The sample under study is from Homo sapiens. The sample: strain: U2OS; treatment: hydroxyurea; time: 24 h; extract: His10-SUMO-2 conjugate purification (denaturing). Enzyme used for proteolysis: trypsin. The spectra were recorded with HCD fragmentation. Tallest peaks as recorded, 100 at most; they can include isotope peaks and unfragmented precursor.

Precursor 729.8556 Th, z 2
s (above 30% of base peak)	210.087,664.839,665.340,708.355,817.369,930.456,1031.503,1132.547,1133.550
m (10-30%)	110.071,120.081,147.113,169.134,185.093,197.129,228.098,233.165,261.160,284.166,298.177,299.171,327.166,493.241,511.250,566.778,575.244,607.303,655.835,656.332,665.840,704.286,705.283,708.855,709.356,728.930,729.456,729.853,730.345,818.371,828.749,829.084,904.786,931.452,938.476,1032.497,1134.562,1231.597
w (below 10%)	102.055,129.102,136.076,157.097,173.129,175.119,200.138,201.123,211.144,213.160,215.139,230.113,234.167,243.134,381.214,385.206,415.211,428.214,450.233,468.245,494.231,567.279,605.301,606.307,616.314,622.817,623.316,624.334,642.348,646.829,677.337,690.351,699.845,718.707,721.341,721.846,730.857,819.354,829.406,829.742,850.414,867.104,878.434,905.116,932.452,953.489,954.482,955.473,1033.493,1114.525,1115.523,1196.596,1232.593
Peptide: [Carbamyl]-SPVTTLLEC[Carbamidomethyl]MHK 99%
Molecular formula: C61H103N17O20S2; Precursor error: -2.8 ppm; Precursor neutral mass: 1457.697 Da; Order taken from the database: M10-H11
Peak assignments: immonium E = 102.055, immonium H = 110.071, y1-18 = 129.102, y1 = 147.113, internal PV-28 = 169.134, internal VT-28 = 173.129, internal PV = 197.129, internal VT = 201.123, b2-18 = 210.087, internal TL = 215.139, b2 = 228.098, internal LE = 243.134, internal PVT = 298.177, a3 = 299.171, b3 = 327.166, y3 = 415.211, b4 = 428.214, b5-18 = 511.250, y9^2 = 566.778, y9^2 iso1 = 567.279, y4 = 575.244, y10-18^2 = 607.303, y10^2 = 616.314, b6-18 = 624.334, b6 = 642.348, y11-18^2 = 655.835, y11-18^2 iso1 = 656.332, y11^2 = 664.839, y11^2 iso1 = 665.340, y11^2 iso2 = 665.840, y5 = 704.286, y5 iso1 = 705.283, precursor-17^2 = 721.341, precursor-17^2 iso1 = 721.846, precursor^2 = 729.853, y6 = 817.369, y6 iso1 = 818.371, y7 = 930.456, y7 iso1 = 931.452, y7 iso2 = 932.452, y8 = 1031.503, y8 iso1 = 1032.497, y8 iso2 = 1033.493, y9 = 1132.547, y9 iso1 = 1133.550, y9 iso2 = 1134.562